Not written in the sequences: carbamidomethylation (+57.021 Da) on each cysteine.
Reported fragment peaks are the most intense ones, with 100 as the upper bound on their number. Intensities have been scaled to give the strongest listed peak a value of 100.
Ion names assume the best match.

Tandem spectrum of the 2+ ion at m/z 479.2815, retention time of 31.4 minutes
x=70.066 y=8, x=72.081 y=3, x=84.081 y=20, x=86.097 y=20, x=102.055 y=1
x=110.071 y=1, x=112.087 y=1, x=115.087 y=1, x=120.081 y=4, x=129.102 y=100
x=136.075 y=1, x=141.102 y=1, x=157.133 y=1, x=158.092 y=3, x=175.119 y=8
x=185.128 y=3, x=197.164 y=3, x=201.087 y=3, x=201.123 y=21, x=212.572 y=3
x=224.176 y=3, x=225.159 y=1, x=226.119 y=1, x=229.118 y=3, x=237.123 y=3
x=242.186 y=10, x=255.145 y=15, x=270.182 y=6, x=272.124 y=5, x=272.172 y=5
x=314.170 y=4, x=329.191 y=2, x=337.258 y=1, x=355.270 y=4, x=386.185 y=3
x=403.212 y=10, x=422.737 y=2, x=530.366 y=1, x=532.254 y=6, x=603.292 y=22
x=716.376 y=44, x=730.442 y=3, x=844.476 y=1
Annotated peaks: 70.066 is imm(P), 84.081 is imm(K-NH3), 86.097 is imm(L/I), 102.055 is imm(E), 112.087 is imm(R-NH3), 157.133 is internal LA-CO, 158.092 is y1-NH3, 175.119 is y1, 185.128 is internal LA, 201.087 is internal AE, 224.176 is b2-H2O, 225.159 is b2-NH3, 242.186 is b2, 255.145 is y2-NH3, 272.172 is y2, 314.170 is internal LAE, 337.258 is b3-H2O, 355.270 is b3, 386.185 is y3-NH3, 403.212 is y3, 422.737 is y7²⁺, 532.254 is y4, 603.292 is y5, 716.376 is y6, 844.476 is y7
Peptide call: LKLAEMPR - firm
Elemental formula: C42H76N12O11S | Precursor error: +0.8 ppm | Intensity explained: 55% | Bonds covered: 7 of 7 | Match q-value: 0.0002 | Residues whose order the peaks leave open: none

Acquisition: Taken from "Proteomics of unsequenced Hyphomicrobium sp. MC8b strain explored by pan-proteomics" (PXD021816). Source organism: Hyphomicrobium sp. MC8b. Proteolysis: trypsin. The instrument was Q Exactive HF.